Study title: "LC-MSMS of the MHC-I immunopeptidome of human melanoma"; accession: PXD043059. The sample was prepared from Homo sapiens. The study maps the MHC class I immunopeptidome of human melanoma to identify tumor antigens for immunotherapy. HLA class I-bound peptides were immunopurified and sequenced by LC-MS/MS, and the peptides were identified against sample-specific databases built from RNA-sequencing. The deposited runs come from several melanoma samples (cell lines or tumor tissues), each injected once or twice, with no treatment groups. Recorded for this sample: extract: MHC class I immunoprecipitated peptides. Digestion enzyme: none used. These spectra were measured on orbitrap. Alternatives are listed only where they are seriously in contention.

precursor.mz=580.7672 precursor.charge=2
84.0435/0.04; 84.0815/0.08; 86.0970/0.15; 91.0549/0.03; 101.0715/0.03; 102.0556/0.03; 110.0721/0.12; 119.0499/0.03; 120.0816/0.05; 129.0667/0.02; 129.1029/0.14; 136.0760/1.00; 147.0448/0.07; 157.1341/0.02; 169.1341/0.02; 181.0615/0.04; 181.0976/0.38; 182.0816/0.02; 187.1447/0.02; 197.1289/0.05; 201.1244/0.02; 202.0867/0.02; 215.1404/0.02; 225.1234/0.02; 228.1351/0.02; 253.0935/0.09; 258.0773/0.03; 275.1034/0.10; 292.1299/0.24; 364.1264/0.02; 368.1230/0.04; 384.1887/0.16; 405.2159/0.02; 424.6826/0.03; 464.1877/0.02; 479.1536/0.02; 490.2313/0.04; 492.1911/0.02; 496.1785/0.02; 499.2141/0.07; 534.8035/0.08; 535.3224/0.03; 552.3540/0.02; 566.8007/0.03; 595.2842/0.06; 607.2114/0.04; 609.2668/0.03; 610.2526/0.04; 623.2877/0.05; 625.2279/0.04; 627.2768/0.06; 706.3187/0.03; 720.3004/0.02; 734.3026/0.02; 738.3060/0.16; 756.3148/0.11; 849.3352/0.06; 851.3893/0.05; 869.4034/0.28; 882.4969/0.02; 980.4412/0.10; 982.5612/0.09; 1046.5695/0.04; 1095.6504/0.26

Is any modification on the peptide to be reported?
The answer is no.

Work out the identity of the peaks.
384.19 is y3 +HDL, 499.21 is y4 +D, 627.28 is y5 +Q, 756.31 is y6 +E, 869.40 is y7 +L, 292.13 is b2 +YQ, 405.22 is b3 +L, 609.27 is y5-H2O, 610.25 is y5-NH3, 738.31 is y6-H2O, 851.39 is y7-H2O, 980.44 is y8-NH3, 490.23 is y8-H2O++, 275.10 is b2-NH3, 253.09 is internal DH, 368.12 is internal DHD, 496.18 is internal QDHD, 84.04 is immonium E-H2O, 86.10 is immonium L/I, 101.07 is immonium Q, 102.06 is immonium E, 110.07 is immonium H, 136.08 is immonium Y

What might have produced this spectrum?
YQLEQDHDL (very strong, 99%)